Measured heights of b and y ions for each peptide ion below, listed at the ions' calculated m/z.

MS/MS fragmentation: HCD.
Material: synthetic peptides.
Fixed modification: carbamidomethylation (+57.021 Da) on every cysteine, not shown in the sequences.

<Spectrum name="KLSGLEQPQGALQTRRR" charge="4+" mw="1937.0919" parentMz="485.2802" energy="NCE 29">
<mz_array>175.12 242.19 314.69 319.86 386.24 394.90 415.26 427.24 450.78 479.29 499.32 537.30 543.32 566.31 591.84 628.37 756.43</mz_array>
<intensity_array>214 38 33 28 52 483 15 16 37 481 212 24 275 63 999 256 142</intensity_array>
<ann>"y1" "b2" "b6(2+)" "y8(3+)" "b4" "y10(3+)" "y6(2+)" "b8(2+)" "y7(2+)" "y8(2+)" "b5" "y14(3+)" "y9(2+)" "y15(3+)" "y10(2+)" "b6" "b7"</ann>
</Spectrum>

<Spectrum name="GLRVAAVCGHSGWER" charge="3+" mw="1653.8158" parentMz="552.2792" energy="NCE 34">
<mz_array>171.11 175.12 249.16 284.68 304.16 327.21 386.18 414.69 490.24 494.71 511.27 547.26 554.79 568.36 583.30 634.29 667.42 676.34 740.86 771.35 827.46 828.37 884.48 988.41</mz_array>
<intensity_array>99 532 47 40 645 46 183 54 71 167 170 337 87 459 47 999 305 61 137 226 122 309 452 149</intensity_array>
<ann>"b2" "y1" "b5(2+)" "b6(2+)" "y2" "b3" "y6(2+)" "y7(2+)" "y3" "y8(2+)" "b10(2+)" "y4" "b11(2+)" "b6" "b12(2+)" "y5" "b7" "b13(2+)" "b14(2+)" "y6" "b8" "y7" "b9" "y8"</ann>
</Spectrum>

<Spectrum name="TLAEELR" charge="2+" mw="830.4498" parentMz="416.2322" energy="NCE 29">
<mz_array>175.12 215.14 286.18 288.20 417.25 546.29 617.33 730.41</mz_array>
<intensity_array>111 205 23 86 81 133 999 42</intensity_array>
<ann>"y1" "b2" "b3" "y2" "y3" "y4" "y5" "y6"</ann>
</Spectrum>